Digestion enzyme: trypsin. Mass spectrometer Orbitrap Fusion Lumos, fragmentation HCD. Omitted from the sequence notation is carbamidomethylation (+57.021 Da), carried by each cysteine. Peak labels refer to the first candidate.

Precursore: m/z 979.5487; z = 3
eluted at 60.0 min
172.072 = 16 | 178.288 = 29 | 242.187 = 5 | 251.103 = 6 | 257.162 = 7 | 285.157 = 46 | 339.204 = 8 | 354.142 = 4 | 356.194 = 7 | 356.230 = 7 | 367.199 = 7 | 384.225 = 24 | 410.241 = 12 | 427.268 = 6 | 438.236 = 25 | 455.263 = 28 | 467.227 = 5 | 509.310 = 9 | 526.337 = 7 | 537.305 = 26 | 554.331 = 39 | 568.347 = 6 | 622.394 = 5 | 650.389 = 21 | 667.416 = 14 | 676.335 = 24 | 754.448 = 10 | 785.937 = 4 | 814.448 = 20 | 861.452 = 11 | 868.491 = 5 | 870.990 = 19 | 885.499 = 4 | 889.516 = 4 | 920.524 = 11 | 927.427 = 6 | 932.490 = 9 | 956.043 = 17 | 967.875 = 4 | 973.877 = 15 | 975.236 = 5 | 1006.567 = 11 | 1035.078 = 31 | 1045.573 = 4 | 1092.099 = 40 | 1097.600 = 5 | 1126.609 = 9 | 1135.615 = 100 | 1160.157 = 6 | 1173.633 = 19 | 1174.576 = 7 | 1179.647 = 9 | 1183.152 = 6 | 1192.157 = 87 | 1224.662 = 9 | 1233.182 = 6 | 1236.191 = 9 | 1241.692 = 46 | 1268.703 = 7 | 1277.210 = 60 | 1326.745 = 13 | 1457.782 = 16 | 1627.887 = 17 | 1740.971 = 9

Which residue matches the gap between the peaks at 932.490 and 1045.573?
The two peaks differ by 113.083; this matches leucine or isoleucine (L/I), residue mass 113.084.

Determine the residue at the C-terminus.
Lysine, symbol K.

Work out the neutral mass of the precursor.
Neutral mass = 3 × (m/z − 1.00728) = 2935.624 Da.

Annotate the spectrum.
ion	m/z
y6	676.335
y8	861.452
y9	932.490
y10	1045.573
y12	1173.633
y15	1457.782
y16++	785.937
y17	1627.887
y17++	814.448
y18	1740.971
y18++	870.990
y19++	920.524
y20++	956.043
y21++	1006.567
y22++	1035.078
y23++	1092.099
y24++	1135.615
y25++	1192.157
y26++	1241.692
y27++	1277.210
y28++	1326.745
b2	172.072
b3	285.157
b4	384.225
b5	455.263
b6	554.331
b7	667.416
b8	754.448
b9	868.491
b12	1097.600
y13-H2O	1268.703
y24-H2O++	1126.609
y25-CH4SO++	1160.157
y25-H2O++	1183.152
y26-NH3++	1233.182
b4-NH3	367.199
b5-NH3	438.236
b6-NH3	537.305
b7-NH3	650.389
b13-NH3	1179.647
a3	257.162
a4	356.230
a5	427.268
a6	526.337
precursor-NH3+++	973.877
int. NIGA	356.194

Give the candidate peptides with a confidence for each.
* GNLVAVISNGTAVLGLGNIGALAGKPVM(+15.99)EGK [0.98]

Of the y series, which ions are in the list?
y6, y8, y9, y10, y12, y15, y16, y17, y18, y19, y20, y21, y22, y23, y24, y25, y26, y27 and y28.

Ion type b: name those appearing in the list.
b2, b3, b4, b5, b6, b7, b8, b9 and b12.

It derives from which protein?
NADP-dependent malic enzyme (maeB, P76558), residues 64 to 94.

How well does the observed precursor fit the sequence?
With a calculated m/z of 979.5461, the error comes to +2.7 ppm.